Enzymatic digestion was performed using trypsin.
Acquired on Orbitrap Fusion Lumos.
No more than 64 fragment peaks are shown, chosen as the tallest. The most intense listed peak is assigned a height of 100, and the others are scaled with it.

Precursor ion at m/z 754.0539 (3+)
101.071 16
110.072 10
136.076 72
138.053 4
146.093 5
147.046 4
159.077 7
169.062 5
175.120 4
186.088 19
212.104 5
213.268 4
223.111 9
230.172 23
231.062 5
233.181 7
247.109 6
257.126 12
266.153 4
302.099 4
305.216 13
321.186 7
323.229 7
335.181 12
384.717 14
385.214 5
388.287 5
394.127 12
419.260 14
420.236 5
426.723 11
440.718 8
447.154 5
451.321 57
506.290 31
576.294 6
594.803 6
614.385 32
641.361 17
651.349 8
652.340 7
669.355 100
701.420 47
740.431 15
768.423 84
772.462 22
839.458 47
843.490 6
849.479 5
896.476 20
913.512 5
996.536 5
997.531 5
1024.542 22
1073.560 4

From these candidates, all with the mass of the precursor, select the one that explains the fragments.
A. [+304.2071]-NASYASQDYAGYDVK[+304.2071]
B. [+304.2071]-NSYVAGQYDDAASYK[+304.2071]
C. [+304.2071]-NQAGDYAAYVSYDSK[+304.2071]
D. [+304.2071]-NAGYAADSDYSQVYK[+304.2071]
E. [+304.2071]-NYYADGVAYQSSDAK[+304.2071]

Answer: B
b and y ions matched: 2 for A, 13 for B, 2 for C, 3 for D and 2 for E.

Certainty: almost certain, 99%
Peak assignments:
* 101.07 = Imm-Q
* 136.08 = Imm-Y
* 159.08 = int AS
* 186.09 = int GQ
* 231.06 = int DD
* 257.13 = int AGQ
* 302.10 = int DDA
* 305.22 = tag ion
* 394.13 = int YDD
* 419.26 = b_1
* 451.32 = y_1
* 506.29 = b_2
* 614.39 = y_2
* 641.36 = a_3
* 651.35 = b_3-H2O
* 669.36 = b_3
* 701.42 = y_3
* 740.43 = a_4
* 768.42 = b_4
* 772.46 = y_4
* 839.46 = b_5
* 843.49 = y_5
* 896.48 = b_6
* 1024.54 = b_7
* 1073.56 = y_7